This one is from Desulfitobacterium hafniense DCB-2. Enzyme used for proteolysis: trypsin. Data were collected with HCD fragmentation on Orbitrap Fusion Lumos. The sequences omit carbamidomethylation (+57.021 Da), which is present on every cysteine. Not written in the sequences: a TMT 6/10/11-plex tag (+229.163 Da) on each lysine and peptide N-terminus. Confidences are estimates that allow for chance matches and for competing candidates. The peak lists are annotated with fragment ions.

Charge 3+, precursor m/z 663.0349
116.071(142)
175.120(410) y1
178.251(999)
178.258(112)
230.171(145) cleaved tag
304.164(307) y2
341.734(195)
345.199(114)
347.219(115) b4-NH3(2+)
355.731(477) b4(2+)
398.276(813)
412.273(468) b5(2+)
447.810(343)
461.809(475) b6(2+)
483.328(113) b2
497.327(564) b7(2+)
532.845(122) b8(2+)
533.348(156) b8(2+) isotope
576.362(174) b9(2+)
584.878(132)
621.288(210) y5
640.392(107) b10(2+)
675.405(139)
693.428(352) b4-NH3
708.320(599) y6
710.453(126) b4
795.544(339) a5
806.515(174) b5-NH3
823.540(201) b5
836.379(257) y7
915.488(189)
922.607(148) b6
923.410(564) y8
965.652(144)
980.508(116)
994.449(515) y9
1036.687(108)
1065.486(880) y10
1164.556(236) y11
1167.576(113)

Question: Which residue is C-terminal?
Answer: R = arginine.

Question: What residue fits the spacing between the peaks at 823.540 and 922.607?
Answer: The difference is 99.067, which corresponds to valine (V), residue mass 99.068.

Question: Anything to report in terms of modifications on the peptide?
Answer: No, there is none to report.

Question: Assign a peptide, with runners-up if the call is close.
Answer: RPINLVAASQSSTEER
Reliability: 0.99
Next best: none